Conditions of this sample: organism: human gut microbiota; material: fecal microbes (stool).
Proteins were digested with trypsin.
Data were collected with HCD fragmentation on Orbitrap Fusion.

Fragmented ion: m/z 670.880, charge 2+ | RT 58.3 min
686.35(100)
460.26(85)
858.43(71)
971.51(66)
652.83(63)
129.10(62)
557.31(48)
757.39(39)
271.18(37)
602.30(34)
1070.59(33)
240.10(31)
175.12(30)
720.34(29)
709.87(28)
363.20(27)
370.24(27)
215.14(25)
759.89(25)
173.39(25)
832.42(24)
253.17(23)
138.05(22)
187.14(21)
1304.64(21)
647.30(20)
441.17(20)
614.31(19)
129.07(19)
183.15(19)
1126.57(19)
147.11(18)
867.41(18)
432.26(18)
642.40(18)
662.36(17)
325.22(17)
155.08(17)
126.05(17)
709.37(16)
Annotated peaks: y1 +K at 147.11; y7 at 686.35; y8 +A at 757.39; y9 +T at 858.43; y10 +I at 971.51; y11 +V at 1070.59; b2 +(carb)-KV at 271.18; b3 +V at 370.24; y1-H2O at 129.10; b2-H2O at 253.17; prec-NH3^2 at 662.36; internal PGGND at 441.17
Peptide call: (carb)-KVVITAPGGNDVK
Match confidence: tentative
Competing matches: K(carb)VVITAPGGNDVK [doubtful]
Neutral mass: 1339.745 Da